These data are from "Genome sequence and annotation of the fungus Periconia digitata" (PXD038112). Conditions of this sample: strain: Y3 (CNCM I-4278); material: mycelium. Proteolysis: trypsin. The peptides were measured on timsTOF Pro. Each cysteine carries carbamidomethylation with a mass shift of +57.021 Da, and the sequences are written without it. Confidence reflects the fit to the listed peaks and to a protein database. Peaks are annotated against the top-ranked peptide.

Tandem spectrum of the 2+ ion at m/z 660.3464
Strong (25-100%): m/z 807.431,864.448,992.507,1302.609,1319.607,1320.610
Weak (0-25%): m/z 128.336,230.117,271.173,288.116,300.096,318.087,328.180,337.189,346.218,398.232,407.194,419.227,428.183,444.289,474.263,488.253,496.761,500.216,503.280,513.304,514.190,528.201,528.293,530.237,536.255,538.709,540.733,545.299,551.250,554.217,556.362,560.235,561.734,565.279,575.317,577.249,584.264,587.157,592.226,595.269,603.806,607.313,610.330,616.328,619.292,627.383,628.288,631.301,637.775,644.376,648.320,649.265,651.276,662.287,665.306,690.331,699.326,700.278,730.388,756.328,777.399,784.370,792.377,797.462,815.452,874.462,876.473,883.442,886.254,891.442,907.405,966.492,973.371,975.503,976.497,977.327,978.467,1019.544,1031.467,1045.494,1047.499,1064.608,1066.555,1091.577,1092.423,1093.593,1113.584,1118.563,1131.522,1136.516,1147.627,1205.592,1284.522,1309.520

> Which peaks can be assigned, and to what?
474.263 → y4
545.299 → y5 +A
644.376 → y6 +V
807.431 → y7 +Y
864.448 → y8 +G
992.507 → y9 +Q
496.761 → y9^2
1091.577 → y10 +V
603.806 → y11^2 +D
328.180 → b3 +IDV
271.173 → y2-17
488.253 → y9-17^2

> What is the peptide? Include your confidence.
IDVQGYVAEGLR (very strong)

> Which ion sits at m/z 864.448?
Ion y8 is the peak at m/z 864.448: the last 8 residues (GYVAEGLR), charge 1+.

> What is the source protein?
Uncharacterized protein (PDIGIT_LOCUS8486, A0A9W4XNX3), residues 824 to 835.

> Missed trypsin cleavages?
No site was missed.

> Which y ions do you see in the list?
y4, y5, y6, y7, y8, y9, y10 and y11.